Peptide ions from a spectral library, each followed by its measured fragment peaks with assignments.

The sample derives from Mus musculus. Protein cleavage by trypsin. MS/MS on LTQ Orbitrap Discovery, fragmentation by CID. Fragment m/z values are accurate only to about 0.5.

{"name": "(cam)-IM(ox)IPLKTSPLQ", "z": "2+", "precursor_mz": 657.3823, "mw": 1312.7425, "data": [[187.76,4],[208.32,5],[244.09,7],[318.06,21,"b2"],[357.35,5],[366.84,7],[430.98,23,"b3"],[444.21,4,"y4"],[497.31,5],[498.94,5],[504.26,5],[510.99,3],[515.96,5],[527.26,7,"y5-18"],[530.55,5],[532.18,5],[564.42,6],[565.18,5],[566.58,6],[567.46,6],[568.89,4],[572.96,5],[581.33,4],[582.70,5],[591.16,4],[597.02,6],[612.56,5],[614.07,7],[616.76,6],[621.39,15],[622.16,8],[625.47,8],[626.38,3],[630.54,4],[673.46,6],[675.76,4],[678.30,5],[697.69,6],[714.56,5],[733.17,5],[737.42,8],[741.55,11],[754.56,10],[773.38,6],[776.49,5],[786.55,10,"y7"],[790.21,3],[795.15,6],[806.70,7],[819.51,6],[856.42,3],[870.46,8,"b7"],[883.41,100,"y8"],[884.35,20,"y8 isotope"],[941.68,6],[957.27,34,"b8"],[996.54,36,"y9"],[997.58,10,"y9 isotope"],[1021.47,6],[1022.35,6],[1036.38,4],[1125.55,4,"y10-18"],[1150.09,6],[1167.22,16]]}
Reliability: 0.85

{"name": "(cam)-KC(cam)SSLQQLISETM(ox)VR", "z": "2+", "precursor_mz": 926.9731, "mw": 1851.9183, "data": [[421.43,3],[522.34,4,"y4"],[585.01,3],[587.27,4],[616.25,7,"b5-17"],[628.48,3],[651.21,7,"y5"],[674.24,8],[687.07,4],[729.05,4],[730.29,4],[738.36,29,"y6"],[761.25,6,"b6"],[780.90,6],[787.46,4],[834.15,4],[851.34,11,"y7"],[862.71,3],[872.16,4,"b7-17"],[873.85,3],[881.97,3],[885.79,11],[886.48,9],[889.40,14,"b7"],[895.10,100],[896.23,3],[900.24,5],[901.59,3],[964.39,11,"y8"],[985.54,5],[1002.33,7,"b8"],[1003.51,3,"b8 isotope"],[1028.50,3],[1032.13,5],[1074.40,3,"y9-18"],[1076.64,3],[1092.56,11,"y9"],[1098.31,5,"b9-17"],[1110.92,3],[1115.39,19,"b9"],[1116.45,4,"b9 isotope"],[1153.24,3],[1156.43,10],[1184.56,3,"b10-18"],[1202.18,5],[1202.94,3],[1219.95,6],[1220.58,13,"y10"],[1221.57,5,"y10 isotope"],[1235.77,4],[1313.44,4,"b11-18"],[1331.89,4],[1333.18,3],[1356.76,3],[1366.94,3],[1420.52,3,"y12"],[1444.18,4],[1490.51,3],[1507.49,9,"y13"],[1603.77,8],[1604.61,3],[1614.56,4],[1667.64,11,"y14"],[1678.37,3]]}
Reliability: 0.85